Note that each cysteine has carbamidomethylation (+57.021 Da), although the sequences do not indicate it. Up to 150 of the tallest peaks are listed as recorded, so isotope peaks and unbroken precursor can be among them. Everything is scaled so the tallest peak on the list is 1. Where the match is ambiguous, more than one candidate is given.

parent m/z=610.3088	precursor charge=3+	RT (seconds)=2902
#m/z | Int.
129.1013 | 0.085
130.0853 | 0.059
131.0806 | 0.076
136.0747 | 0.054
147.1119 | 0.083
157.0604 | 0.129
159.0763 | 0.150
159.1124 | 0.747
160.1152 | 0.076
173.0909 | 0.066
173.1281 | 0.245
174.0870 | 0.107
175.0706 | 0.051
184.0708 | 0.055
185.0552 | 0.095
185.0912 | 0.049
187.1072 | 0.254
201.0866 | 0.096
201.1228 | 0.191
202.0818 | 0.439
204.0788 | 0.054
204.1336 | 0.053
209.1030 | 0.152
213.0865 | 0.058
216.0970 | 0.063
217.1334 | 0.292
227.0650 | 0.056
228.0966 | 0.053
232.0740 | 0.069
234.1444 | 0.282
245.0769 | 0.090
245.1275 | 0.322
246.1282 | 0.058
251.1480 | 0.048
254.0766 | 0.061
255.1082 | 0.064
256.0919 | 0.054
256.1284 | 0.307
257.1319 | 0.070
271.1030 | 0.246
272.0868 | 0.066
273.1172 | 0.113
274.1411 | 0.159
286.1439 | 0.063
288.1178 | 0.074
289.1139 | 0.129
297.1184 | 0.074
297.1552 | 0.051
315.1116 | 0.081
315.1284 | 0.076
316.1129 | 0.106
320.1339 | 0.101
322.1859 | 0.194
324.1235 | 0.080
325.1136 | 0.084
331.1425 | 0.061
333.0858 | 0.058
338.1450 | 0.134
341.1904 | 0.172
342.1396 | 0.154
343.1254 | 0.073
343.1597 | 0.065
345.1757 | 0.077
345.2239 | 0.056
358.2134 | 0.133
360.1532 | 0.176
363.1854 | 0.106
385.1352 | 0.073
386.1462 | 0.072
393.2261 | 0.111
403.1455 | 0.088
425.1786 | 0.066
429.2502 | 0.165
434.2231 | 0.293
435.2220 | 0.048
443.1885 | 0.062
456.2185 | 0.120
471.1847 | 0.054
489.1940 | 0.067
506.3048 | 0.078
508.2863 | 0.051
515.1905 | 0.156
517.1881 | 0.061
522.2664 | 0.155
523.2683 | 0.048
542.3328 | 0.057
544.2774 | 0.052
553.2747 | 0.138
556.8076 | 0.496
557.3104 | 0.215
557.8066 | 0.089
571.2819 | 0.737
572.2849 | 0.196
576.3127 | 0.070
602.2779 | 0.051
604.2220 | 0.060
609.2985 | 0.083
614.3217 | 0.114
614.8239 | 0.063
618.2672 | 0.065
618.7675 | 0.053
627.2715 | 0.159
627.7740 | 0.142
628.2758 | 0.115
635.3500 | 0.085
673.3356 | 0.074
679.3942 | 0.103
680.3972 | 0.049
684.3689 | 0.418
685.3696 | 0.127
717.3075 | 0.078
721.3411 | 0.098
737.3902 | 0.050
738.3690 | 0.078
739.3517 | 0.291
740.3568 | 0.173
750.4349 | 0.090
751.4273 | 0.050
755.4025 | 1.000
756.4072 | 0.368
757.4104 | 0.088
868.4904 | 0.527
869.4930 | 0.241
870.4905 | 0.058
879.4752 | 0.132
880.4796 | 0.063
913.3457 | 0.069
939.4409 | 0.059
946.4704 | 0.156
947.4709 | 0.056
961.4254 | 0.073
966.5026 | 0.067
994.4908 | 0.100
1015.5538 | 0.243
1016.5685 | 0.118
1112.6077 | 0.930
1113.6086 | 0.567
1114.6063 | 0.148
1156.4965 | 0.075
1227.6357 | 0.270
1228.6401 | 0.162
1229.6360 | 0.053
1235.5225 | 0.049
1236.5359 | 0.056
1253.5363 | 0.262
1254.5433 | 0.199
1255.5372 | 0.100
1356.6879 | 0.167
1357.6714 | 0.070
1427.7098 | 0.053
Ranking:
- ISNSAEDPFIAIHAESK, 99%
Mods: none
Molecular formula: C80H125N21O28
Calculated mass: 1827.9003 Da
Matched intensity: 64%
Cleavages seen: 14 of 16
Measured neutral mass: 1827.905 Da
Termini: one end was not made by the enzyme
Assigned peaks:
ion	m/z
y1	147.1119
y2	234.1444
y3	363.1854
y4	434.2231
y5	571.2819
y5^2+	286.1439
y6	684.3689
y7	755.4025
y8	868.4904
y9	1015.5538
y9^2+	508.2863
y10	1112.6077
y10^2+	556.8076
y11	1227.6357
y11^2+	614.3217
y12	1356.6879
y13	1427.7098
b2	201.1228
b6	602.2779
b7	717.3075
b9	961.4254
y1-18	129.1013
y1-17	130.0853
y3-18	345.1757
y3-18^2+	173.0909
y4-17^2+	209.1030
y5-18	553.2747
y7-18	737.3902
b3-18	297.1552
a2	173.1281
internal SA-28	131.0806
internal SA	159.0763
internal SN-28	174.0870
internal SN-18	184.0708
internal DP-28	185.0912
internal AE	201.0866
internal SN	202.0818
internal DP	213.0865
internal PF-28	217.1334
internal ED-18	227.0650
internal ED	245.0769
internal PF	245.1275
internal IH	251.1480
internal NSA-18	255.1082
internal SNS-18	271.1030
internal NSA	273.1172
internal SAE	288.1178
internal SNS	289.1139
internal AED	316.1129
internal HAE-18	320.1339
internal AIH	322.1859
internal HAE	338.1450
internal PFI	358.2134
internal DPF	360.1532
internal AIHA	393.2261
internal SAED	403.1455
internal HAES	425.1786
internal PFIA	429.2502
internal EDPF	489.1940
internal PFIAI	542.3328
internal PFIAIH	679.3942
internal PF isotope	246.1282
y4 isotope	435.2220
y10^2+ isotope	557.3104
y10^2+ 2nd isotope	557.8066
y5 isotope	572.2849
y11^2+ isotope	614.8239
internal PFIAIH isotope	680.3972
y6 isotope	685.3696
y7 isotope	756.4072
y7 2nd isotope	757.4104
y8 isotope	869.4930
y8 2nd isotope	870.4905
y10 isotope	1113.6086
y10 2nd isotope	1114.6063
y11 isotope	1228.6401
y11 2nd isotope	1229.6360

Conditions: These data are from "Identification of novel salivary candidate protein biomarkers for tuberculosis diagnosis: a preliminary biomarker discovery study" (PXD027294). organism=Homo sapiens. Sample details: material: saliva. Peptides were generated by digestion with trypsin. Tandem mass spectra were obtained on Q Exactive by means of HCD fragmentation.